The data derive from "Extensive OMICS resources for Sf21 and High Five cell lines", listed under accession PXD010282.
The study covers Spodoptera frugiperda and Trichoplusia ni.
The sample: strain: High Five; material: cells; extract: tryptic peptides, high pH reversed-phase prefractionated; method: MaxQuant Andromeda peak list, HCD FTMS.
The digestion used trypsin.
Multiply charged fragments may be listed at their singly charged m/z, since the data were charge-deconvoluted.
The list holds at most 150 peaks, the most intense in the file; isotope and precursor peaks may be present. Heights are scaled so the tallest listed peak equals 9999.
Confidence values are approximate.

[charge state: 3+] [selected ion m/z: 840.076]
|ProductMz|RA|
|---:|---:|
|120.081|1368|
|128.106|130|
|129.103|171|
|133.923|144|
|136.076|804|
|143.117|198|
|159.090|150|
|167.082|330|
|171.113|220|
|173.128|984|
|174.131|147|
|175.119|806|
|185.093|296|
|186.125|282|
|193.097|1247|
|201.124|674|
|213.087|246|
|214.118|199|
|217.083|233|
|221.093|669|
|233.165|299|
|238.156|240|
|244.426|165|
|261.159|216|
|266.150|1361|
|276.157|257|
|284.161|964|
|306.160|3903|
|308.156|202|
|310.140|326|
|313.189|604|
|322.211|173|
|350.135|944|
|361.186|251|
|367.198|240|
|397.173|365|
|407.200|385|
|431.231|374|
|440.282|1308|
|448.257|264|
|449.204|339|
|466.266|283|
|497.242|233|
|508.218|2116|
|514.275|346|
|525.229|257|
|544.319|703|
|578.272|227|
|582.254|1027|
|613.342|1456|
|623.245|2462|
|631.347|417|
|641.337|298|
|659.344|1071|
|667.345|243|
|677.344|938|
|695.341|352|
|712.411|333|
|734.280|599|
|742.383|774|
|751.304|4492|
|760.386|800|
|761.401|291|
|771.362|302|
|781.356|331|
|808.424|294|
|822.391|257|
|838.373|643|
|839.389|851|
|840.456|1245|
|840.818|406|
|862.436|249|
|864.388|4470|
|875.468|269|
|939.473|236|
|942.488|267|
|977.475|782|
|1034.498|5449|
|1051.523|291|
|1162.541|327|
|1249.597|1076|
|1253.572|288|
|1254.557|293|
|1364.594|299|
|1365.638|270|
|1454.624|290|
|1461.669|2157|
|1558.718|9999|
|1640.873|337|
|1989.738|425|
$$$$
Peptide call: VTPSVFLDTPPDSQGLLQDSDMR
Match confidence: 99%
Not ruled out: n/a
PTMs: none
Chemical formula: C108H172N28O39S
Calculated mass: 2517.2057 Da
Protein match: Pre-mRNA cleavage complex 2 protein Pcf11 isoform X1 (LOC113502975, A0A7E5WIE8)
Observed mass: 2517.206 Da
Marked peaks:
* 120.081 = F immonium
* 143.117 = GL-CO internal
* 167.082 = PS-H2O internal
* 171.113 = GL internal
* 173.128 = a2
* 174.131 = a2 13C
* 175.119 = y1
* 185.093 = PS internal
* 201.124 = b2
* 213.087 = PD internal
* 217.083 = DT internal
* 233.165 = FL-CO internal
* 261.159 = FL internal
* 266.150 = PSV-H2O internal
* 284.161 = PSV internal
* 306.160 = y2
* 310.140 = PPD internal
* 367.198 = b4-H2O
* 397.173 = PPDS internal
* 431.231 = PSVF internal
* 466.266 = b5-H2O
* 508.218 = y4
* 525.229 = PPDSQ internal
* 582.254 = PPDSQG internal
* 613.342 = b6-H2O
* 623.245 = y5
* 631.347 = b6
* 659.344 = PSVFLD internal
* 734.280 = y6-NH3
* 751.304 = y6
* 771.362 = y14-NH3²⁺
* 864.388 = y7
* 942.488 = b9-H2O
* 977.475 = y8
* 1034.498 = y9
* 1162.541 = y10
* 1249.597 = y11
* 1364.594 = y12
* 1461.669 = y13
* 1558.718 = y14